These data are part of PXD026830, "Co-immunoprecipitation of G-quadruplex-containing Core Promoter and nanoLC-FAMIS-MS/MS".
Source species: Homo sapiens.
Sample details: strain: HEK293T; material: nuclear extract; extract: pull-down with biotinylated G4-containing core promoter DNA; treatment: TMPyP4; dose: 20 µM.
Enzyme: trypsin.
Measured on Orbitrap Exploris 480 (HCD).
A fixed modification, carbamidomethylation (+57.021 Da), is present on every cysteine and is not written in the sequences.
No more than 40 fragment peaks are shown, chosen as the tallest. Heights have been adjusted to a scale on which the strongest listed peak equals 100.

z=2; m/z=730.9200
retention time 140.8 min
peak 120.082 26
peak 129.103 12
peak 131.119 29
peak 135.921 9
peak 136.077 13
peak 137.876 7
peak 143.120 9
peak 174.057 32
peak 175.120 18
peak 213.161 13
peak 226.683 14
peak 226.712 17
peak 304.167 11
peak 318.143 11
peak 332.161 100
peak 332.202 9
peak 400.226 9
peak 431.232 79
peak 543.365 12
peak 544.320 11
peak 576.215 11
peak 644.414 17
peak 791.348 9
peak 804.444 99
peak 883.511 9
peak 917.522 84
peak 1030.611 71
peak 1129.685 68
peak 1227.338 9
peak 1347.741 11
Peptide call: IW(+31.99)VLICTALLAR (fairly high, 90%)
Formula: C67H113N17O17S
Theoretical neutral mass: 1459.8221 Da
Error: +2.3 ppm
Matched intensity: 72%
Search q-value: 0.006
Source protein: Probable ATP-dependent RNA helicase DDX52 (DDX52, Q9Y2R4)
Location: 463-474
Species: Homo sapiens
Residues the ladder does not order: A8-A11
Fragment assignments:
175.120: y1
543.365: y5
644.414: y6
804.444: y7
917.522: y8
1030.611: y9
1129.685: y10
1347.741: y11
332.161: b2
431.232: b3
544.320: b4
304.167: a2
213.161: internal-VL